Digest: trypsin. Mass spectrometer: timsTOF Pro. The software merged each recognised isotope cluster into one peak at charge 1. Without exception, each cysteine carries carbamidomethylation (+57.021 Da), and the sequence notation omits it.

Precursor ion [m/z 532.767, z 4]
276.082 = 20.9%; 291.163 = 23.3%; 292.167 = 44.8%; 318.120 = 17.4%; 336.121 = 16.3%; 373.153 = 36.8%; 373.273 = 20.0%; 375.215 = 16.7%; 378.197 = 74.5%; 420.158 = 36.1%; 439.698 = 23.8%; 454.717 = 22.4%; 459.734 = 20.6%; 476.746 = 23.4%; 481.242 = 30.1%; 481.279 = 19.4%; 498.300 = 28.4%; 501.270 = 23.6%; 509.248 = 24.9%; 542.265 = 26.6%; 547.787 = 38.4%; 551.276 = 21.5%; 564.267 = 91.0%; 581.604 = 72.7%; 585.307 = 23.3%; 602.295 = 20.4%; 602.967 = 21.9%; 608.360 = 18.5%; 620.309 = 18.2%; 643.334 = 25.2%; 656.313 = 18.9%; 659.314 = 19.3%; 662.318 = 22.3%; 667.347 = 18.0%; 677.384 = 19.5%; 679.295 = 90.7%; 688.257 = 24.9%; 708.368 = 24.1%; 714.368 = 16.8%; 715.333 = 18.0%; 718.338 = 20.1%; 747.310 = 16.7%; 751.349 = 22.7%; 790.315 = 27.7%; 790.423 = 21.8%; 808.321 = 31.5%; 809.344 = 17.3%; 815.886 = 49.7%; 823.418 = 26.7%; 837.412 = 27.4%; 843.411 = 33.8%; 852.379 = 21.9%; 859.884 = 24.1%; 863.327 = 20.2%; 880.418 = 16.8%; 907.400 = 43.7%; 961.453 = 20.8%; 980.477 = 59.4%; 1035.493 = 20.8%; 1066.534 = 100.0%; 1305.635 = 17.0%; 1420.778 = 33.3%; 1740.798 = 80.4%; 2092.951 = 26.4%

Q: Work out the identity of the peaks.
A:
mz,ion
291.163,y(3) +GSK
378.197,y(4) +S
564.267,y(6) +GE
679.295,y(7) +N[+0.9840]
808.321,y(8) +E
907.400,y(9) +V
1035.493,y(10) +K
643.334,y(12)^2+ +HI
751.349,y(14)^2+ +SE
815.886,y(15)^2+ +E
498.300,b(4)
714.368,b(6) +ES
843.411,b(7) +E
980.477,b(8) +H
790.315,y(8)-H2O
509.248,y(10)-H2O^2+
1740.798,y(16)-H2O
481.279,b(4)-NH3

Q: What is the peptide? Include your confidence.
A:
1. KQIQESEHIKVEN[+0.9840]GESGSK: 99%

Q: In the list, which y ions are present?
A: y3, y4, y6, y7, y8, y9, y10, y12, y14 and y15.

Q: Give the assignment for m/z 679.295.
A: What appears at m/z 679.295 is y(7), namely the last 7 residues (NGESGSK), charge 1+.